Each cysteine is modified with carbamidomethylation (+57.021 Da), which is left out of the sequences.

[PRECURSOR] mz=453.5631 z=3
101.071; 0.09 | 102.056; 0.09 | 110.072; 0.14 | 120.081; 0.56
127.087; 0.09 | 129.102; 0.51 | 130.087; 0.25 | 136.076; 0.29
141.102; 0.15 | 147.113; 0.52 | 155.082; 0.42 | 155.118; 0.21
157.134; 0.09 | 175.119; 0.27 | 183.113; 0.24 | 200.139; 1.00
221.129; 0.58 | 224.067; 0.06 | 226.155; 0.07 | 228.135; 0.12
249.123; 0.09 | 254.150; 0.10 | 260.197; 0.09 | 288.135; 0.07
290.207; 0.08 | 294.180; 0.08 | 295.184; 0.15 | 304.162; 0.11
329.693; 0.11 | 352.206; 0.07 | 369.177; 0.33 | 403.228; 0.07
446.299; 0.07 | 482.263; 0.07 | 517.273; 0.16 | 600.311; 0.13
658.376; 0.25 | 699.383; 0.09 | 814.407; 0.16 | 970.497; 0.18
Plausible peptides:
1. NIPGVDVM[Oxidation]NVER	fairly high, 90%
Modified residues: oxidation on M8 | Molecular formula: C56H95N17O20S | Monoisotopic mass: 1357.6660 Da | Explained intensity: 34% | Bond coverage: 5 of 11 | Protein: Large ribosomal subunit protein uL4 (rpl-4, O02056) | Protein positions: 222-233 | Measured neutral mass: 1357.667 Da | Order not shown by the fragments: N1-I2, P3-M8
Labelled peaks: 102.056: imm(E); 175.119: y1; 200.139: a2; 228.135: b2; 254.150: int. PGV; 304.162: y2; 369.177: int. PGVD; 403.228: y3; 517.273: y4; 600.311: y5-CH4SO; 699.383: y6-CH4SO; 814.407: y7-CH4SO; 970.497: y9-CH4SO

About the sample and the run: Organisms in this study: Caenorhabditis elegans and Homo sapiens. Proteolysis: trypsin. Instrument and fragmentation method: Q Exactive HF, HCD.